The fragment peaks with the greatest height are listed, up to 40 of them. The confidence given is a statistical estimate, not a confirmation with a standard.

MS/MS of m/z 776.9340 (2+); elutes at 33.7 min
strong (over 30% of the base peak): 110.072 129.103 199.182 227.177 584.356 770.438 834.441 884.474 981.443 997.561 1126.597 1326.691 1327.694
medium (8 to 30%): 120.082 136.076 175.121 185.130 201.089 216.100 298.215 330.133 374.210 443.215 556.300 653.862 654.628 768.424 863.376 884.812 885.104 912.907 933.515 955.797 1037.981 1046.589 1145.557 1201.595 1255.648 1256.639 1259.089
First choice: LIAEELNWPAVAAR
Chance of being right: 99%
Modifications: none | Elemental formula: C71H113N19O20 | Intensity explained: 54% | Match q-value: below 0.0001 | Observed mass: 1551.853 Da | Stretches of unproven order: P9-A13
Interpreted peaks:
ion	m/z
y1	175.121
y6	584.356
y7	770.438
y8	884.474
y9	997.561
y10	1126.597
y11	1255.648
y12	1326.691
b2	227.177
b3	298.215
b5	556.300
a2	199.182
precursor-NH3++	768.424
int(IA)	185.130
int(AE)	201.089
int(AEE)	330.133
int(IAEE)	443.215
y12 isotope	1327.694

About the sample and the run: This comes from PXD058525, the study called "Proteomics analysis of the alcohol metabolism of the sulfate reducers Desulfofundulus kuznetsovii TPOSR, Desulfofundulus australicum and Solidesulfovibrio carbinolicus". Recorded for this sample: material: cells; genotype: wild type; treatment: electron donor: ethanol; dose: 20 mM; medium: sulfate basal medium with cobalt and vitamin B12; time: mid-exponential phase. The sample was digested using trypsin. Instrument: Orbitrap Exploris 480; fragmentation: HCD.